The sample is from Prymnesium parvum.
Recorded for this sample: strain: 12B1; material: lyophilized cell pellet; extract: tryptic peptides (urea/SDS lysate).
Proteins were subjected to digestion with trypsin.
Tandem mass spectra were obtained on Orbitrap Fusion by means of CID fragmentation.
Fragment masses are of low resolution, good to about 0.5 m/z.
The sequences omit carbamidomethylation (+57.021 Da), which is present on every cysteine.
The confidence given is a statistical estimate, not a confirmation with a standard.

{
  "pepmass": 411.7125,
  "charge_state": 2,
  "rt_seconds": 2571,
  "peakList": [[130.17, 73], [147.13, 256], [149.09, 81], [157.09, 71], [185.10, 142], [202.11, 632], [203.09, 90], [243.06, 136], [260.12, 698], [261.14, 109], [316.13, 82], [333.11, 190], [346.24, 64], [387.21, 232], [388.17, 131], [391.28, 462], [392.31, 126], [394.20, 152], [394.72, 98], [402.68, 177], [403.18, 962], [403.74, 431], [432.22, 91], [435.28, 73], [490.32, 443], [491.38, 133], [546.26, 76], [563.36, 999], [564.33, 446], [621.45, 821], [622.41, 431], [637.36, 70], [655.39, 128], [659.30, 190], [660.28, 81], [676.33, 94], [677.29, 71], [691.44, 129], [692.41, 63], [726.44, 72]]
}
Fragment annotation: [(147.13, "y1+ +K"), (260.12, "y2+ +L"), (391.28, "y3+ +M"), (490.32, "y4+ +V"), (621.45, "y5+ +M"), (202.11, "b2+ +SN"), (333.11, "b3+ +M"), (432.22, "b4+ +V"), (563.36, "b5+ +M"), (676.33, "b6+ +L"), (130.17, "y1-NH3+"), (185.10, "b2-NH3+"), (316.13, "b3-NH3+"), (546.26, "b5-NH3+"), (659.30, "b6-NH3+"), (403.18, "parent-H2O++"), (392.31, "y3+ 13C"), (491.38, "y4+ 13C"), (564.33, "b5+ 13C"), (622.41, "y5+ 13C"), (660.28, "b6-NH3+ 13C")]
Top hit: SNMVMLK (99%)
Mods: none | Mass error: -4.2 ppm | Backbone bonds with an ion: 5 of 6 | Measured neutral mass: 821.410 Da | Stretches of unproven order: S1-N2